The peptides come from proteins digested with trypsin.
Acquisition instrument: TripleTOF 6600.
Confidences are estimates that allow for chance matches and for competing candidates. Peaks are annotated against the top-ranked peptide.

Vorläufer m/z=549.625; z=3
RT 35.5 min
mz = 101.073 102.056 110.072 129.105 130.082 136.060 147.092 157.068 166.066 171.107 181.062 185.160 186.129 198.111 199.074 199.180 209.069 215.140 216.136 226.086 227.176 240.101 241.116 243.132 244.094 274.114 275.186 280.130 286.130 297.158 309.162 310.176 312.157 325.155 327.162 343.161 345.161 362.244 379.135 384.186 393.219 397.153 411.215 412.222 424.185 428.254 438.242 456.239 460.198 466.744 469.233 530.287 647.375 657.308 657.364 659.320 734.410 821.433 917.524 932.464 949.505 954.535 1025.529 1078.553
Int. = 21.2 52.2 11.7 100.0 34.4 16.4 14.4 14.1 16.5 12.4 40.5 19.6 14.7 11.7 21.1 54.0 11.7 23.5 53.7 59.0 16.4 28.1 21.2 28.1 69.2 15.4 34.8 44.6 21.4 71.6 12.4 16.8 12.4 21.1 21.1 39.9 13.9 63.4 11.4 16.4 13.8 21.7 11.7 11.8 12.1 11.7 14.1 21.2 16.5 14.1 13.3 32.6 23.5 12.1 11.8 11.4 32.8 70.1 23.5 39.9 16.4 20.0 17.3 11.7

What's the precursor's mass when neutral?
Result 1645.853 Da; calc: (m/z − 1.00728) × 3.

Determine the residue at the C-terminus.
K (lysine).

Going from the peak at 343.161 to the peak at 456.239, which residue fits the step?
They sit 113.078 apart, and that matches leucine or isoleucine (L/I) (residue mass 113.084).

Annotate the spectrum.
{"362.244": "y3 +SKK", "647.375": "y6 +VAD", "734.410": "y7 +S", "821.433": "y8 +S", "411.215": "y8++", "949.505": "y9 +Q", "1078.553": "y10 +E", "244.094": "b2 +EN", "343.161": "b3 +V", "456.239": "b4 +L", "530.287": "y5-H2O", "932.464": "y9-NH3", "466.744": "y9-NH3++", "226.086": "b2-H2O", "325.155": "b3-H2O", "438.242": "b4-H2O", "102.056": "a1", "428.254": "a4", "101.073": "imm(Q)"}

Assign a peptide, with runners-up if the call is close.
ENVLLEQSSVADSKK, firm

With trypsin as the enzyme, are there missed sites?
The number of missed sites is 1: after K14.